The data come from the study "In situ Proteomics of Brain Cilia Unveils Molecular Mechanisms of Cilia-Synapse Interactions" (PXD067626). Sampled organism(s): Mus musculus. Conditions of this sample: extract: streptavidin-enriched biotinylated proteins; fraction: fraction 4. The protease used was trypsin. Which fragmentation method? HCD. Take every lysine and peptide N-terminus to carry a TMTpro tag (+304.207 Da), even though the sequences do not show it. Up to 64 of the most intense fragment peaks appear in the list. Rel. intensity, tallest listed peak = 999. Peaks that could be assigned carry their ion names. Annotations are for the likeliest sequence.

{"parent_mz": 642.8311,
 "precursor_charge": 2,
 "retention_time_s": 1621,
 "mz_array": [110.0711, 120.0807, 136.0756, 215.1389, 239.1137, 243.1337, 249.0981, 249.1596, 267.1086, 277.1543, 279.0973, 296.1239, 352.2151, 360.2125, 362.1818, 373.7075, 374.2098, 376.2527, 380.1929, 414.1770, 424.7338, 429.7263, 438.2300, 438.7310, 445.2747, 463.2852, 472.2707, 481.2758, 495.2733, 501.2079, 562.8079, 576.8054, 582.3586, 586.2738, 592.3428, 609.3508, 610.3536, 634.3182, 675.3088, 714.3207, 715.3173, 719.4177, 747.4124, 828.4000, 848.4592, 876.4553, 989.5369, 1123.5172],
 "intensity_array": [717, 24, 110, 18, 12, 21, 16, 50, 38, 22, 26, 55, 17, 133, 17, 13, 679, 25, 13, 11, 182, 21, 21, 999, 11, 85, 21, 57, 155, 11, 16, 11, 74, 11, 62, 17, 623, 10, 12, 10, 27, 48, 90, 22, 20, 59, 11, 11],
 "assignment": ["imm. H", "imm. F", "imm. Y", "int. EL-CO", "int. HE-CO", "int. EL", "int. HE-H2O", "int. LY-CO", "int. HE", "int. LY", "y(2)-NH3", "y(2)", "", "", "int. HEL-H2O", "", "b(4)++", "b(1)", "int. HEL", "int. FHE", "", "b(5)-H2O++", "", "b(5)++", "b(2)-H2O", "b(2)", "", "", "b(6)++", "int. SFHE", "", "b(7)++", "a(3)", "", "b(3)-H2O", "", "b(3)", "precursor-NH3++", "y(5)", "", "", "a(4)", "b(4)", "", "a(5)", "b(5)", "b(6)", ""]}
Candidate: ASFHELYN
Chance of being right: 99%
Precursor mass error: +0.4 ppm; Intensity explained: 88%; Cleavages seen: 7 of 7; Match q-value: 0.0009; Precursor neutral mass: 1283.648 Da; Stretches of unproven order: none